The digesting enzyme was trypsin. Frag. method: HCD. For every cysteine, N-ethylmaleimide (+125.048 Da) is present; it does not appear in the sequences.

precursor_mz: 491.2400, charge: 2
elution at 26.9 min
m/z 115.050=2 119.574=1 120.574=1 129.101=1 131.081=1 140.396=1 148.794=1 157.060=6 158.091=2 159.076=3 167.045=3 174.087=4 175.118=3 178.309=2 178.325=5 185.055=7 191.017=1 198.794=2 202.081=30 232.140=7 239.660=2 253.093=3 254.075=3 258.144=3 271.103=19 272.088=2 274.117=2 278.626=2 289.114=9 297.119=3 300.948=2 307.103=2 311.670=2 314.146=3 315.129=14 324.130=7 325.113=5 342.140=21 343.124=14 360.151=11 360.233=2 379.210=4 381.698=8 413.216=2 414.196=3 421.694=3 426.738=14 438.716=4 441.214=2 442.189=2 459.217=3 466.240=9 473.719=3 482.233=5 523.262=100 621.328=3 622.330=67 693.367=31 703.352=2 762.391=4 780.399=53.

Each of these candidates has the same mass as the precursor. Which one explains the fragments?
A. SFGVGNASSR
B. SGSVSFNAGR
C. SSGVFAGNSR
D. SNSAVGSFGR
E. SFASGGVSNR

Answer: D
Matched fragment ions of the b and y series: 1 for A, 2 for B, 1 for C, 13 for D and 1 for E.

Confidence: confident
Peaks accounted for:
m/z 175.12: y1 +R
m/z 232.14: y2 +G
m/z 379.21: y3 +F
m/z 466.24: y4 +S
m/z 523.26: y5 +G
m/z 622.33: y6 +V
m/z 311.67: y6++
m/z 693.37: y7 +A
m/z 780.40: y8 +S
m/z 202.08: b2 +SN
m/z 289.11: b3 +S
m/z 360.15: b4 +A
m/z 459.22: b5 +V
m/z 158.09: y1-NH3
m/z 762.39: y8-H2O
m/z 381.70: y8-H2O++
m/z 438.72: y9-H2O++
m/z 185.06: b2-NH3
m/z 271.10: b3-H2O
m/z 272.09: b3-NH3
m/z 342.14: b4-H2O
m/z 343.12: b4-NH3
m/z 442.19: b5-NH3
m/z 174.09: a2
m/z 482.23: prec-H2O++
m/z 131.08: int SA-CO
m/z 159.08: int SA
m/z 258.14: int SAV